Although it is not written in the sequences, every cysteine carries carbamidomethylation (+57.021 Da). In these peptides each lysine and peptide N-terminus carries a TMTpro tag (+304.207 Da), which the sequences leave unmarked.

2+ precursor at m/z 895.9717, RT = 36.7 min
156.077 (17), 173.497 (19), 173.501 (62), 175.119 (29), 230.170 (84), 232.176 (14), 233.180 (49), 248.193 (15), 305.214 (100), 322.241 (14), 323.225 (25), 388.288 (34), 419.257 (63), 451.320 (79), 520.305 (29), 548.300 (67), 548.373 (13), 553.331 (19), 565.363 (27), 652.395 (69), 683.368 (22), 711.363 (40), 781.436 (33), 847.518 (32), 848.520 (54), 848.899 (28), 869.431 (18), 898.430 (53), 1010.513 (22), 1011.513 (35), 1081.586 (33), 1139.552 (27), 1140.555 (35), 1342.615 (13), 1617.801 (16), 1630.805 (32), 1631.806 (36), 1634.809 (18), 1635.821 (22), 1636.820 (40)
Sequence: NEYGELESNK
Confidence: 0.99
Also possible: nothing close
Elemental formula: C65[13C]14H125N15[15N]4O27; Error: -3.1 ppm; Share of listed intensity explained: 43%; Bonds covered: 7 of 9; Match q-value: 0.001; Species: Rattus norvegicus; Observed mass: 1789.929 Da; Residues the ladder does not order: G4-L6
Matched peaks: 305.21 is cleaved tag, 419.26 is b1, 451.32 is y1, 520.31 is a2, 548.30 is b2, 565.36 is y2, 652.40 is y3, 683.37 is a3, 711.36 is b3, 781.44 is y4, 1010.51 is b6, 1139.55 is b7, 1140.56 is b7 isotope

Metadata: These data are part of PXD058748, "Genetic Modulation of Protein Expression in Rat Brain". The analysed material came from Rattus norvegicus. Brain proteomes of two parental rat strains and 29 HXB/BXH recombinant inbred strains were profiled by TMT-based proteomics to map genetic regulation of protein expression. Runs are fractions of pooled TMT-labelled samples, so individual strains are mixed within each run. Conditions of this sample: material: whole brain. Digested with trypsin. These are HCD spectra acquired on Orbitrap Fusion.